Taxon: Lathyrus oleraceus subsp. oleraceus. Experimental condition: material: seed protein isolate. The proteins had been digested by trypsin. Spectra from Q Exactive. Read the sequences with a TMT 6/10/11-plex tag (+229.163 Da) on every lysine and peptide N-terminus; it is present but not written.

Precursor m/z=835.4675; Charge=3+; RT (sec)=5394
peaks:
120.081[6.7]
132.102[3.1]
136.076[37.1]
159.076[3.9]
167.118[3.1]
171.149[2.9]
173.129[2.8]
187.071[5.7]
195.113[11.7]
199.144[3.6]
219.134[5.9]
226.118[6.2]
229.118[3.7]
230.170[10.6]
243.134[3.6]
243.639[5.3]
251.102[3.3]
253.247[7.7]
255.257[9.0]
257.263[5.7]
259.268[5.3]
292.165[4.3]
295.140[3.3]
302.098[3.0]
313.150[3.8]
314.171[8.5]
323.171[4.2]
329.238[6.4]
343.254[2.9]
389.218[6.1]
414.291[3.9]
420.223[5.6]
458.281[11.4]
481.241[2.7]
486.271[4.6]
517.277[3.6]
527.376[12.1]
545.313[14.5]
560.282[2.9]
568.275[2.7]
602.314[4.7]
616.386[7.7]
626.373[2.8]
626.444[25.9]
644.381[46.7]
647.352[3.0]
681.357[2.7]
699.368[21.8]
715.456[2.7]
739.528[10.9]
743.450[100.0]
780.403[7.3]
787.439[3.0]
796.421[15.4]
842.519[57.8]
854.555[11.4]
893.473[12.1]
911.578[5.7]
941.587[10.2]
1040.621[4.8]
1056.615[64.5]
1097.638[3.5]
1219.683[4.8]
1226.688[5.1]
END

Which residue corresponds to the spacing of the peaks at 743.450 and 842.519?
Here the gap is 99.069, a match for valine (V) with its residue mass of 99.068.

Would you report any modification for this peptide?
No modification to report.

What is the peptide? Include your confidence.
VESVVVVDYVVPPPPPPQSASL [0.99]

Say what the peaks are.
| m/z | ion |
|---|---|
| 132.102 | y1 |
| 136.076 | Y immonium |
| 159.076 | int(SA) |
| 167.118 | int(PP-CO) |
| 171.149 | int(VV-CO) |
| 195.113 | int(PP) |
| 199.144 | int(VV) |
| 219.134 | y2 |
| 226.118 | int(PQ) |
| 230.170 | whole tag |
| 292.165 | int(PPP) |
| 295.140 | int(PQS-H2O) |
| 313.150 | int(PQS) |
| 314.171 | int(VVD) |
| 323.171 | int(PPQ) |
| 329.238 | b1 |
| 389.218 | int(PPPP) |
| 420.223 | int(PPPQ) |
| 458.281 | b2 |
| 481.241 | int(PPQSA) |
| 486.271 | int(PPPPP) |
| 517.277 | int(PPPPQ) |
| 545.313 | b3 |
| 568.275 | int(PPQSAS) |
| 602.314 | y6 |
| 616.386 | a4 |
| 626.373 | b4-H2O |
| 644.381 | b4 |
| 681.357 | y7-H2O |
| 699.368 | y7 |
| 715.456 | a5 |
| 743.450 | b5 |
| 796.421 | y8 |
| 842.519 | b6 |
| 893.473 | y9 |
| 941.587 | b7 |
| 1056.615 | b8 |
| 1219.683 | b9 |